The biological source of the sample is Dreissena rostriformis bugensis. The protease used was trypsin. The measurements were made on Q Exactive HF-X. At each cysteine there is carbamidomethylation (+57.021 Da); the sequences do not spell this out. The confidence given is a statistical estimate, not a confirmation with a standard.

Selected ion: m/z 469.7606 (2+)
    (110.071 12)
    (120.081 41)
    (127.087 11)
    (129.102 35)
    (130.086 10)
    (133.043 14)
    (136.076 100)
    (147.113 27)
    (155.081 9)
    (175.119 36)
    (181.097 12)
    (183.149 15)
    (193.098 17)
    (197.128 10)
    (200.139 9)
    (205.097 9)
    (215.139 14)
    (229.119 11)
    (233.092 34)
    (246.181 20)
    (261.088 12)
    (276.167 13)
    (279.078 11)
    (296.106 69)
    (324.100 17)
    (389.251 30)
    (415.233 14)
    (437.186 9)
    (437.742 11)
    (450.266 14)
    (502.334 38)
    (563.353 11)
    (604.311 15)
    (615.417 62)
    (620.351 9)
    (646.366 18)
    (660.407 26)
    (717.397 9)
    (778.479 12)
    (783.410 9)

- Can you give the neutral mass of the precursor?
  First m/z − 1.00728, then × 2: 937.507 Da.

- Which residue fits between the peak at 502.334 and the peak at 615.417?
  The gap is 113.083, which matches leucine or isoleucine (L/I), residue mass 113.084.

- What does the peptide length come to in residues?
  Length: 7 residues.

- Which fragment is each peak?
  175.119: y1, 276.167: y2, 389.251: y3, 502.334: y4, 615.417: y5, 778.479: y6, 324.100: b2, 437.186: b3, 133.043: a1, 296.106: a2, 197.128: int. LT-H2O, 215.139: int. LT, 136.076: imm Y

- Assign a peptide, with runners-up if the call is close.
    CYLILTR: 0.99

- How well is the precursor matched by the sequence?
  The theoretical m/z is 469.7600, which gives an error of +1.2 ppm.

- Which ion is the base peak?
  m/z: 136.076 | Ion: imm Y | Description: the immonium ion of tyrosine

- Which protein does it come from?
  N-acylglucosamine 2-epimerase (DPMN_046938, A0A9D4DAJ9, Dreissena polymorpha), residues 101 to 107 (not unique: other genes encoding it, 3).